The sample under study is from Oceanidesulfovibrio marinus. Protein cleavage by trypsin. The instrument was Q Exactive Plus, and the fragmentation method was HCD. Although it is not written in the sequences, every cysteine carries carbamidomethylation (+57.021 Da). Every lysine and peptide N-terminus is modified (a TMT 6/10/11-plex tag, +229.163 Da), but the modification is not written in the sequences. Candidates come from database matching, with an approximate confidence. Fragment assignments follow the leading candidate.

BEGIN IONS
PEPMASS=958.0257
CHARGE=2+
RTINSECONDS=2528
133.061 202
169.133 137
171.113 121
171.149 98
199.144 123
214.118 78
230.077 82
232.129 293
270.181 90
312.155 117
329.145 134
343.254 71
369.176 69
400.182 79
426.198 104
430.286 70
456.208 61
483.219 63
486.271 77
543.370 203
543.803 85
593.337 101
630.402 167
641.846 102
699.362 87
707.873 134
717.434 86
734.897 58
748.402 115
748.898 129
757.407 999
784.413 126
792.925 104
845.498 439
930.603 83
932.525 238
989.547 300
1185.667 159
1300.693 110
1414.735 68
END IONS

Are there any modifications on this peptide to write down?
No reportable modification.

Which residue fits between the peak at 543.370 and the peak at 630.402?
Here the gap is 87.032, a match for serine (S) with its residue mass of 87.032.

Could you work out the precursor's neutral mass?
M = (m/z − 1.00728) × 2 = 1914.037 Da.

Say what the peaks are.
845.50 -> b6+ | 989.55 -> b8+ | 232.13 -> y2+ | 932.53 -> b7+ | 543.37 -> b3+ | 133.06 -> y1+ | 630.40 -> b4+ | 1185.67 -> b10+ | 329.15 -> int VDN | 199.14 -> int VV | 171.11 -> int VA | 312.16 -> int PVD | 1300.69 -> b11+ | 426.20 -> int PVDN | 171.15 -> int VV-CO | 270.18 -> int VAV | 717.43 -> b5+ | 230.08 -> int DN | 400.18 -> int DNVA | 214.12 -> y2-H2O+ | 343.25 -> b1+ | 430.29 -> b2+ | 369.18 -> int GPVD | 1414.74 -> b12+

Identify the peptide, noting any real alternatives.
LSISSQSGPVDNVAVVN, 0.99

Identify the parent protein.
Alpha-2-macroglobulin family protein (E8L03_03960, A0ABX6NE97), residues 1720 to 1736 (not unique: other genes encoding it, 1).

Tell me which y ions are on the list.
y1 and y2.

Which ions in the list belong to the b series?
b1, b2, b3, b4, b5, b6, b7, b8, b10, b11 and b12.

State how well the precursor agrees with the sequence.
The calculated m/z equals 958.0203; accordingly, the error equals +5.6 ppm.